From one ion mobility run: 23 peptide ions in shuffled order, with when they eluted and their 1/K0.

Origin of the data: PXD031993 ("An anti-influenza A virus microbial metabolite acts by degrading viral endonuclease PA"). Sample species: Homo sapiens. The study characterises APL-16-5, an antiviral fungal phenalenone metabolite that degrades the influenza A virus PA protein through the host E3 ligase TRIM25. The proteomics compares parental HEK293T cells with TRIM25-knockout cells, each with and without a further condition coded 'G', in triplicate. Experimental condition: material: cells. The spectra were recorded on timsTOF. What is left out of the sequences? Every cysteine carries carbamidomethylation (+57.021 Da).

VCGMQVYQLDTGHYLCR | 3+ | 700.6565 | 51.7 min | 0.967
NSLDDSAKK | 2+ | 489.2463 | 6.9 min | 0.816
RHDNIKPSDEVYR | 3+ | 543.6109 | 8.8 min | 0.825
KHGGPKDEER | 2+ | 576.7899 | 0.9 min | 0.869
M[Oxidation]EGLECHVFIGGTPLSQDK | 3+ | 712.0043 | 50.5 min | 0.900
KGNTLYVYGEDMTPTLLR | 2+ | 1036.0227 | 62.4 min | 1.228
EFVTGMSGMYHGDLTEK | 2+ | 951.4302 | 46.7 min | 1.154
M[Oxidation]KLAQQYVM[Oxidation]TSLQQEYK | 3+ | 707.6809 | 62.8 min | 0.882
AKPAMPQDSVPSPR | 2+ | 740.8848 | 20.5 min | 0.998
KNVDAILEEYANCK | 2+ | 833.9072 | 46.8 min | 1.079
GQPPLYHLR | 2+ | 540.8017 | 24.9 min | 0.891
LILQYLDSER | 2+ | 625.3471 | 58.4 min | 0.969
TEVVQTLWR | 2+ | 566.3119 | 48.6 min | 0.892
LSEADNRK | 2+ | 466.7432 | 5.5 min | 0.806
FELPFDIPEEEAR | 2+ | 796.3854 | 79.0 min | 1.027
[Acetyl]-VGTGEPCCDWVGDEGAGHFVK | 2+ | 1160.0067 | 50.5 min | 1.247
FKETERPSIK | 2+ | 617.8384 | 9.5 min | 0.941
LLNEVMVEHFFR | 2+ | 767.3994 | 69.0 min | 1.070
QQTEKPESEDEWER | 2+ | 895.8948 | 14.1 min | 1.062
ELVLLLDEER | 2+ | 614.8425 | 64.7 min | 0.963
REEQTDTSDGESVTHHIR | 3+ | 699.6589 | 8.2 min | 0.967
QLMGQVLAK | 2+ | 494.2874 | 34.0 min | 0.872
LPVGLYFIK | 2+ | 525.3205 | 72.4 min | 0.870